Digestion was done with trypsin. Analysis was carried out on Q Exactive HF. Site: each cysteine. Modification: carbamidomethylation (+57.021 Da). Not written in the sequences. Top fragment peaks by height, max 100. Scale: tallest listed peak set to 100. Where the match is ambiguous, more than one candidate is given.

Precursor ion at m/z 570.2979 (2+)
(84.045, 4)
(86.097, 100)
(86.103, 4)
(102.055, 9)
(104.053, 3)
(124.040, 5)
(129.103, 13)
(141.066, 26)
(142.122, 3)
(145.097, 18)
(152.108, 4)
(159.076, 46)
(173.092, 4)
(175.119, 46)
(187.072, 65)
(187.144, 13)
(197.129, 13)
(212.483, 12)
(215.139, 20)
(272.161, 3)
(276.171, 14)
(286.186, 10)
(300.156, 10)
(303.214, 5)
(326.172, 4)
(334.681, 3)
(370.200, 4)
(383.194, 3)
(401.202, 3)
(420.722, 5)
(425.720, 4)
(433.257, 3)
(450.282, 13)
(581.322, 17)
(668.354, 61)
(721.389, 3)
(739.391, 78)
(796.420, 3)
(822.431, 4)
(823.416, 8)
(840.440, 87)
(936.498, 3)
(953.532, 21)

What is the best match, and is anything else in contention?
  GELTASMFKR, almost certain, 99%

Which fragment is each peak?
175.119 y1
303.214 y2
450.282 y3
581.322 y4
668.354 y5
334.681 y5²⁺
739.391 y6
370.200 y6²⁺
840.440 y7
420.722 y7²⁺
953.532 y8
187.072 b2
300.156 b3
401.202 b4
286.186 y2-NH3
433.257 y3-NH3
326.172 y5-NH3²⁺
721.389 y6-H2O
822.431 y7-H2O
823.416 y7-NH3
936.498 y8-NH3
383.194 b4-H2O
159.076 a2
272.161 a3
145.097 internal TA-CO
173.092 internal TA
187.144 internal LT-CO
197.129 internal LT-H2O
215.139 internal LT
276.171 internal FK
84.045 imm. E-H2O
86.097 imm. L/I
102.055 imm. E
104.053 imm. M

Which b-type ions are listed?
b2, b3 and b4.

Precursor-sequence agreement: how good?
Calculated m/z 570.2975 implies an error of +0.7 ppm.

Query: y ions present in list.
y1, y2, y3, y4, y5, y6, y7 and y8.